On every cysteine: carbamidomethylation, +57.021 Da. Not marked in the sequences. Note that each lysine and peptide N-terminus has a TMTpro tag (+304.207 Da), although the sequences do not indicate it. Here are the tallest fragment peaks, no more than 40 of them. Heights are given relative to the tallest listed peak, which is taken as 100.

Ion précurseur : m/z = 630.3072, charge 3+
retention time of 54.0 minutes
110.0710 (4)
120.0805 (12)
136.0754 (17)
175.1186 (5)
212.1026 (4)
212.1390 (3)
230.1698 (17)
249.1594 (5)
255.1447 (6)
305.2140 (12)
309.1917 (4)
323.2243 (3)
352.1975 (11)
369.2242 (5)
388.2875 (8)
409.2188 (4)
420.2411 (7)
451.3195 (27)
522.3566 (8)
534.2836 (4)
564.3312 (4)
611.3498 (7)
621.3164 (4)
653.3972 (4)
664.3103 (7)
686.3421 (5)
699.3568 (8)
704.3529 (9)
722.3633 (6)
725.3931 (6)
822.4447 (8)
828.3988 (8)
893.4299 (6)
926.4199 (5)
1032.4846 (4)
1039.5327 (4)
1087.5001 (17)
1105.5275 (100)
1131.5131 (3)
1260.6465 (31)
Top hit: DNSTM(ox)GYM(ox)MAK - 95%
Chemical formula: C66[13C]14H131N15[15N]4O26S3
Cleavages seen: 8 of 10
Source protein: Heat shock protein HSP 90-beta (Hsp90ab1, P11499)
Residues: 613-623
Protein's organism: Mus musculus
Order taken from the database: M5-G6, Y7-M8
Ion assignments: 451.3195 = y(1), 522.3566 = y(2), 653.3972 = y(3), 420.2411 = b(1), 534.2836 = b(2), 621.3164 = b(3), 722.3633 = b(4), 926.4199 = b(6), 704.3529 = b(4)-18, 136.0754 = imm Y, 305.2140 = tag ion

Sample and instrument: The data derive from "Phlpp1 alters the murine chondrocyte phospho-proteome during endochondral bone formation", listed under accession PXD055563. In terms of species, the sample is from Mus musculus. The sample: material: chondrocytes; extract: total protein (unenriched); fraction: 04. Proteins were digested with trypsin. Analysis was carried out on Orbitrap Fusion Lumos.